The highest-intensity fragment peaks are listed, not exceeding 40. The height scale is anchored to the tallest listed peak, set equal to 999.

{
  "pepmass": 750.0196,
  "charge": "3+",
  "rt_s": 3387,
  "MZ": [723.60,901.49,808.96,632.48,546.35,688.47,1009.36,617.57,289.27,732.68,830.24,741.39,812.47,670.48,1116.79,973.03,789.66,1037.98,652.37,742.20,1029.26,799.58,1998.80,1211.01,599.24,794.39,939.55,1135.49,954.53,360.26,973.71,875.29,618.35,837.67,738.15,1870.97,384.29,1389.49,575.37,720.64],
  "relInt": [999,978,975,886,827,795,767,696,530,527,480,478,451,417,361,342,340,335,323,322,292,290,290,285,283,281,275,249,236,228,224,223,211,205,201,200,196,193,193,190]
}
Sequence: GGQGAGATAAGGAGQGGYGGLGSQGAGR
Conf.: fairly confident, 90%
Other contenders: none found
Monoisotopic mass: 2247.0377 Da; Share of listed intensity explained: 36%; Protein match: Major ampullate spidroin 1A variant 3 (MaSp1A3, A0A8X7BJJ3); Protein's organism: Trichonephila clavipes; Neutral mass: 2247.037 Da; Order not shown by the fragments: G1-A5, G6-A7, T8-A9, A10-G11, G12-Y18, G20-L21, S23-Q24, G27-R28
Marked peaks: y4 = 360.26, y6 = 575.37, y7 = 632.48, y19++ = 789.66, y21++ = 875.29, y23++ = 939.55, b11 = 799.58, b18 = 1389.49, b19++ = 723.60, b21++ = 808.96, b22++ = 837.67, b25++ = 973.71, b26++ = 1009.36, b24-H2O = 1870.97

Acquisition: In terms of species, the sample is from Trichonephila clavipes. Recorded for this sample: material: dragline silk. The peptides result from digestion with trypsin. Instrument of acquisition: LTQ Orbitrap. Expect fragment mass errors of up to 0.5 m/z.